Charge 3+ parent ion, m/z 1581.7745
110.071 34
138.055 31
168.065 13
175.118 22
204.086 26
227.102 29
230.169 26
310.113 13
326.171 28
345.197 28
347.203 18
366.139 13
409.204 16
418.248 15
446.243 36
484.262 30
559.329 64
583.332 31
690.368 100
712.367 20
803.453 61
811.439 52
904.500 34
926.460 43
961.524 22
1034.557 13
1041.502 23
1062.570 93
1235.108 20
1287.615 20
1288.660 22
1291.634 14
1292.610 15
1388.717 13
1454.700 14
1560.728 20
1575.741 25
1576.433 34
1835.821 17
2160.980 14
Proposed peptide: [+229.1629]-DTLMITGTPEVTC[+57.0215]VVVNVGHDNPEVQFSWFVDDVEVHTAR with an M+1 precursor
Confidence: likely, 70%
Lower-ranked matches: [+229.1629]-DTLMITGTPEVTC[+57.0215]VVVN[+0.9840]VGHDNPEVQFSWFVDDVEVHTAR, long shot, 15%
Precursor neutral mass: 4742.302 Da (M+1 peak)
Peak identities, taking the likeliest candidate: b4 (690.37); b8 (1062.57); b3 (559.33); b5 (803.45); y7 (811.44); y8 (926.46); b2 (446.24); H immonium (110.07); b6 (904.50); y5 (583.33); y4 (484.26); int. PE (227.10); b1 (345.20); int. PEV (326.17); tag ion (230.17); parent-NH3 3+ (1575.74); y9 (1041.50); b7 (961.52); y1 (175.12); b10 (1288.66); y13 (1560.73); y6 (712.37); y11 (1287.62); y3 (347.20); a2 (418.25); y22 2+ (1292.61); b22 2+ (1291.63); int. GHD (310.11)

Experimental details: Taxonomy: Bos taurus. Experimental condition: material: serum; time: 12-24 h after calving; mixed groups: retained placenta and physiologic puerperium samples plus pooled internal standard. Digested with trypsin. MS/MS acquired on Q Exactive.